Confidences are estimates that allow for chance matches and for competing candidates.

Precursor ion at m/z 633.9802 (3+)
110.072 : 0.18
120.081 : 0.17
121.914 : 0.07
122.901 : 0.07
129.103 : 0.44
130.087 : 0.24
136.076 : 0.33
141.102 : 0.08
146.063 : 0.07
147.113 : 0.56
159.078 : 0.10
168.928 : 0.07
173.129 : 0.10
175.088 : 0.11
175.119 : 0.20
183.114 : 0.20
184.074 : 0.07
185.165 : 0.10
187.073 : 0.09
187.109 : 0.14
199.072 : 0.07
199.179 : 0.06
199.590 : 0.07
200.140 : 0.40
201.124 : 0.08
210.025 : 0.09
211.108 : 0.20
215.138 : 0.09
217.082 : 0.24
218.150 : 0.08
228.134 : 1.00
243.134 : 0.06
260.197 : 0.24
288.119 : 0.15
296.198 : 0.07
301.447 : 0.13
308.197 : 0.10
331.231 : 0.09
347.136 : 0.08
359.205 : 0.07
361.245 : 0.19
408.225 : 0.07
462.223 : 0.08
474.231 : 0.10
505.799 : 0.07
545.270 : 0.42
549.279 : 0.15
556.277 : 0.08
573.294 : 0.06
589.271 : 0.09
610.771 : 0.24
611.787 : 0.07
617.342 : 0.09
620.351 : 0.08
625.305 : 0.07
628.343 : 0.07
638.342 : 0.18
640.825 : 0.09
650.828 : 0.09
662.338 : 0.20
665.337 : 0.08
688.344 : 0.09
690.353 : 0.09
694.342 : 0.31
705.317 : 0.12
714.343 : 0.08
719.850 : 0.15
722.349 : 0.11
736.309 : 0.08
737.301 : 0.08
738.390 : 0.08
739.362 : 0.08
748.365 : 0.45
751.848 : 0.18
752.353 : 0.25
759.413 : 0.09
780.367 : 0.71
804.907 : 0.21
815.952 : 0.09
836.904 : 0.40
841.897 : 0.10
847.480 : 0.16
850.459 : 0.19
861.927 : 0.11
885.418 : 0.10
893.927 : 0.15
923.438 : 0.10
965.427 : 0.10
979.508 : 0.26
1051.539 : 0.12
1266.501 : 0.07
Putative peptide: INIGN[Deamidated]SYENRPM[Oxidation]YALK (confidence 90%); or INIGN[Deamidated]SYENRP[Oxidation]MYALK (confidence 5%)
Modified residues: deamidation on N5 and oxidation on M12 | Formula: C83H130N22O27S | Precursor mass error: -0.5 ppm | Bond coverage: 10 of 15 | Protein: Carboxypeptidase A4 (cpa4, Q6GMH9) | Measured neutral mass: 1898.919 Da | Residues whose order the peaks leave open: Y7-R10, P11-Y13
Annotation, taking the likeliest candidate:
mz,ion
129.103,y1-H2O
130.087,y1-NH3
136.076,Y immonium
147.113,y1
200.140,a2
211.108,b2-NH3
228.134,b2
260.197,y2
331.231,y3
650.828,y10++
662.338,y11-CH4SO++
694.342,y11++
719.850,y12-CH4SO++
738.390,y6
748.365,y13-CH4SO++
751.848,y12++
752.353,y12++ isotope
780.367,y13++
804.907,y14-CH4SO++
836.904,y14++
861.927,y15-CH4SO++
885.418,y15-NH3++
893.927,y15++

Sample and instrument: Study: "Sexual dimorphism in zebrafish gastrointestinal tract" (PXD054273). Biological source: Danio rerio. Sample conditions: material: gastrointestinal tract. Proteolysis: trypsin. Instrument and fragmentation method: Q Exactive HF, HCD.